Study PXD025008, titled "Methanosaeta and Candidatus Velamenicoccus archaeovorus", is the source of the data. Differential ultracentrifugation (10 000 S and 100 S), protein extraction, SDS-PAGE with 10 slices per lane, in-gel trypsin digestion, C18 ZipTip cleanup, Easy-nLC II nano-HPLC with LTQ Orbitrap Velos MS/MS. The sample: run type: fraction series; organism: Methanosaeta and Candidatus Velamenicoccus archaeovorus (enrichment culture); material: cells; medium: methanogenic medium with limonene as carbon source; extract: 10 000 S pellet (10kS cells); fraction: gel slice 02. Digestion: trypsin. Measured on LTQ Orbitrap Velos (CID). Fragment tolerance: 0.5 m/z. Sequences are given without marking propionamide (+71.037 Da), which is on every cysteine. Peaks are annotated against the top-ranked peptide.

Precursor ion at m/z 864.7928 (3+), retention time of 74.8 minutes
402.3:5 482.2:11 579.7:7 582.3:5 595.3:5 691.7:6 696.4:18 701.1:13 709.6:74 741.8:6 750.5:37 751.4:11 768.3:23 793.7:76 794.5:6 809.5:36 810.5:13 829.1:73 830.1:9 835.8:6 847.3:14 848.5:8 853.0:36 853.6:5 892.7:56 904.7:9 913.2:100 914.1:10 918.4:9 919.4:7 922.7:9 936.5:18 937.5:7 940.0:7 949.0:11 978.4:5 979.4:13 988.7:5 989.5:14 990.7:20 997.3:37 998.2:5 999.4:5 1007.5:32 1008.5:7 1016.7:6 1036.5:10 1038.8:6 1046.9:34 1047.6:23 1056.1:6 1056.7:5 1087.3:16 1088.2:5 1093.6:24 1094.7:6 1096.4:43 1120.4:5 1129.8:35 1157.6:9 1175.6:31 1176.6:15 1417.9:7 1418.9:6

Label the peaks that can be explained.
y_4 (482.2); y_5 (595.3); y_6 (696.4); y_7 (809.5); y_8 (922.7); y_9 (1036.5); y_10 (1093.6); y_13 (1417.9); y_13^2+ (709.6); y_15^2+ (793.7); y_16^2+ (829.1); y_18^2+ (913.2); y_20^2+ (997.3); y_21^2+ (1047.6); y_22^2+ (1096.4); b_4 (402.3); b_8 (768.3); b_10 (936.5); b_11 (1007.5); b_13 (1175.6); b_16^2+ (750.5); b_19^2+ (892.7); b_22^2+ (1056.1); b_23^2+ (1129.8); y_22-H2O^2+ (1087.3); b_6-H2O (582.3); b_10-H2O (918.4); b_11-H2O (989.5); b_13-H2O (1157.6); b_21-H2O^2+ (990.7); b_20^2+ or y_19^2+ (949.0); y_7 iso1 (810.5); b_10 iso1 (937.5); b_11 iso1 (1008.5); y_10 iso1 (1094.7); b_13 iso1 (1176.6); y_13 iso1 (1418.9)

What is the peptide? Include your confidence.
ADNTPTPAPAAPAPNLGNIITIFSTK
How sure: very strong